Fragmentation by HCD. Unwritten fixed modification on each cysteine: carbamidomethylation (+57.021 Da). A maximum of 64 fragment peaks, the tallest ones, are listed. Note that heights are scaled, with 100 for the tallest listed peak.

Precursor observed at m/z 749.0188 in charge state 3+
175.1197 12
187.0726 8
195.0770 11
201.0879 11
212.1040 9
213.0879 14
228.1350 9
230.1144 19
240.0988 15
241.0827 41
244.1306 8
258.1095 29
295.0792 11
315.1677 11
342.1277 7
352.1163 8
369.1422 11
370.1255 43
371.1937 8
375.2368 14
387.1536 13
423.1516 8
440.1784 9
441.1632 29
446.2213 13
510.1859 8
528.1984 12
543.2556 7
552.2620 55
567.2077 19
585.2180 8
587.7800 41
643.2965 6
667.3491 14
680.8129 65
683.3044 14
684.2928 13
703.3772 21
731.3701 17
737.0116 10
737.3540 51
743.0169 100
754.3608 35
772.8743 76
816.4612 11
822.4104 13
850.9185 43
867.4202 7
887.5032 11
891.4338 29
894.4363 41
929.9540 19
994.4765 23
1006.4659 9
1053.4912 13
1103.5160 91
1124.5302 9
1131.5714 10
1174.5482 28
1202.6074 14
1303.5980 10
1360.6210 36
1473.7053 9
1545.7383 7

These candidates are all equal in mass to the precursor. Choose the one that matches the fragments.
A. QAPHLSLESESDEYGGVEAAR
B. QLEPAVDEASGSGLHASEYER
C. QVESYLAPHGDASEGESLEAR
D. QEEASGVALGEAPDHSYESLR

QEEASGVALGEAPDHSYESLR, candidate D. How many b and y ions match? 2 for A, 3 for B, 2 for C and 23 for D.

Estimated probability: 99%
Peak annotations:
- p-H2O^3, 743.02
- y9, 1103.52
- y14^2, 772.87
- y12^2, 680.81
- y9^2, 552.26
- y13^2, 737.35
- y16^2, 850.92
- b3-NH3, 370.13
- y17^2, 894.44
- b2-NH3, 241.08
- y10^2, 587.78
- y12, 1360.62
- b4-NH3, 441.16
- b2, 258.11
- y7, 891.43
- y10, 1174.55
- y19^2, 994.48
- y18^2, 929.95
- a2, 230.11
- b2-H2O, 240.10
- b7-H2O, 683.30
- internal PD, 213.09
- y3, 375.24
- y5, 667.35
- y7^2, 446.22
- b11-H2O, 1053.49
- b7-NH3, 684.29
- b3, 387.15
- y15^2, 822.41
- y1, 175.12
- b5-NH3, 528.20
- b3-H2O, 369.14
- internal EA, 201.09
- internal ASGV, 315.17
- y11, 1303.60
- y8, 1006.47
- b4-H2O, 440.18
- b12-H2O, 1124.53
- y13, 1473.71
- internal GVA, 228.14
- b6-NH3, 585.22
- internal GE, 187.07
- internal ALGE, 371.19
- y4-NH3^2, 244.13
- y9-H2O^2, 543.26
- b9-H2O, 867.42
- y11-H2O^2, 643.30